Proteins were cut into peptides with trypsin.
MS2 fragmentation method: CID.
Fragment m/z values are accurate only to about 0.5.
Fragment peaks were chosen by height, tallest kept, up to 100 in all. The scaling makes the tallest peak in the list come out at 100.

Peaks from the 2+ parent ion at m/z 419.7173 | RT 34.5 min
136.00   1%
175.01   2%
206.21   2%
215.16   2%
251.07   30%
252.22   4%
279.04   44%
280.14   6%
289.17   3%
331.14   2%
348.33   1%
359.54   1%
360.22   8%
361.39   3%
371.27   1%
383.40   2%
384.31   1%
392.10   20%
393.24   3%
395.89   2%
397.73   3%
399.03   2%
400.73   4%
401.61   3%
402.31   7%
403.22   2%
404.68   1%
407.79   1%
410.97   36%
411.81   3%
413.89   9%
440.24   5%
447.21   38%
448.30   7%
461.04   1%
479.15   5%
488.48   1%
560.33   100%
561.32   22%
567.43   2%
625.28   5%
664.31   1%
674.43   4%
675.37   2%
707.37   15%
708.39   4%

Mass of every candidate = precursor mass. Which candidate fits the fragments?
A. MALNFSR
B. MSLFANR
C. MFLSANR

Answer C: MFLSANR.

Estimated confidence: confident, 99%
Annotation: 175.01 -> y1 | 251.07 -> a2 | 279.04 -> b2 | 289.17 -> y2 | 360.22 -> y3 | 361.39 -> y3 iso1 | 392.10 -> b3 | 393.24 -> b3 iso1 | 410.97 -> p-H2O++ | 447.21 -> y4 | 448.30 -> y4 iso1 | 479.15 -> b4 | 560.33 -> y5 | 561.32 -> y5 iso1 | 664.31 -> b6 | 707.37 -> y6 | 708.39 -> y6 iso1